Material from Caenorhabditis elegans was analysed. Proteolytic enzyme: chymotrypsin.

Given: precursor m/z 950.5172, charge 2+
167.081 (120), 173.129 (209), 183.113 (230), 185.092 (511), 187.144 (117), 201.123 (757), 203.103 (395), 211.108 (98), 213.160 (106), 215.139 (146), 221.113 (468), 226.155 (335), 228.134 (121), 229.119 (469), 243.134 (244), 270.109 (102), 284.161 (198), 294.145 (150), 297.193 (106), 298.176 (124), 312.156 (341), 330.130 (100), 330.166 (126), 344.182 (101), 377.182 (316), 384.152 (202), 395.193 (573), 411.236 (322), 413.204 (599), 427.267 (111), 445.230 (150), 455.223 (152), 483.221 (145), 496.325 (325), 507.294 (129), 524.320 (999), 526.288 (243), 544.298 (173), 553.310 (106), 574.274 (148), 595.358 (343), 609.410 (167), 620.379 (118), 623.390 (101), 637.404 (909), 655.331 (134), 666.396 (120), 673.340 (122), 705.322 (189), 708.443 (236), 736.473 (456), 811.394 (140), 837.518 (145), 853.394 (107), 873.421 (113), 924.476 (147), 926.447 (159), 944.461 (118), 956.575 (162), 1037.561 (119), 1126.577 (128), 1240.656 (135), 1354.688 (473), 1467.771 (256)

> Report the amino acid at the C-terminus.
T = threonine.

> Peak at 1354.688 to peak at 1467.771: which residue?
Gap of 113.083 observed, consistent with residue mass 113.084 for leucine or isoleucine (L/I).

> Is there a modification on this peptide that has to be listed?
No.

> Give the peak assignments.
221.113 (y2), 956.575 (y9), 229.119 (b2), 330.166 (b3), 544.298 (b5), 673.340 (b6), 873.421 (b8), 944.461 (b9), 1354.688 (b13), 1467.771 (b14), 203.103 (y2-H2O), 211.108 (b2-H2O), 312.156 (b3-H2O), 413.204 (b4-H2O), 526.288 (b5-H2O), 655.331 (b6-H2O), 926.447 (b9-H2O), 201.123 (a2), 297.193 (int(APK)), 330.130 (int(EEA)), 344.182 (int(TLE)), 411.236 (int(PKAN)), 427.267 (int(KANI)), 445.230 (int(TTLE)), 524.320 (int(PKANI)), 637.404 (int(PKANII))

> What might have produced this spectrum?
EVTTLEEAAPKANIIVTT
Confidence: 99%
Other contenders: nothing close

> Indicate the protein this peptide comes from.
Adenosylhomocysteinase (ahcy-1, P27604), residues 260 to 277.

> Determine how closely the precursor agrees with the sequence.
The calculated m/z comes out at 950.5173, for an error of -0.1 ppm.

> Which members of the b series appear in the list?
b2, b3, b5, b6, b8, b9, b13 and b14.